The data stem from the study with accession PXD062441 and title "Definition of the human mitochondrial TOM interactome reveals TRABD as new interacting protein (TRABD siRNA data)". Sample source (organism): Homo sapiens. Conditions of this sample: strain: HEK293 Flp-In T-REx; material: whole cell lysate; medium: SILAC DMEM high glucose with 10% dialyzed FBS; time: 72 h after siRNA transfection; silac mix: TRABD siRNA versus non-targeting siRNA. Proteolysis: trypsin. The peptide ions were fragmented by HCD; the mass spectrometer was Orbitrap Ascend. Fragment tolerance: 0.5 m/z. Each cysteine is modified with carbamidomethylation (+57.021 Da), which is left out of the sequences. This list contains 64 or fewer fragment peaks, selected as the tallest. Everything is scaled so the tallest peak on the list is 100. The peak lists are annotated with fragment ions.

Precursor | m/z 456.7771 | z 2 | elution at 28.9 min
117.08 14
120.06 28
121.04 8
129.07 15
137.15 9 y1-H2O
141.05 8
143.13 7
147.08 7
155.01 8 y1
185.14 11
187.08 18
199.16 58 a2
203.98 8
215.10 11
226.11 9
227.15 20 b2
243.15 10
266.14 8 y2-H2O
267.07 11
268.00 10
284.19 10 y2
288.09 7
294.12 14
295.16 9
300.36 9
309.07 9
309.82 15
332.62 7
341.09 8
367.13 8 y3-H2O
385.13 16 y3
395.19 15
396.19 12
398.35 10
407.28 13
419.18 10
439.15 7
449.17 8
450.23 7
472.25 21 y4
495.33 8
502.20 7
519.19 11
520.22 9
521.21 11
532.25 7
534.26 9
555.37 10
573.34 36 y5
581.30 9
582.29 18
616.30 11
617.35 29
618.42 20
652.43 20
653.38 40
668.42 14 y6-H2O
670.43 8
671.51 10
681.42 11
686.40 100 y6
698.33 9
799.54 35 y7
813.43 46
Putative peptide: LLLTSTEK[+8.0142]
Estimated confidence: 0.99
Runners-up: none
Precursor error: -2.5 ppm
Share of listed intensity explained: 35%
Bonds covered: 7 of 7
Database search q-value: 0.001
From protein: tRNA methyltransferase 10 homolog C (TRMT10C, Q7L0Y3)
Measured neutral mass: 911.540 Da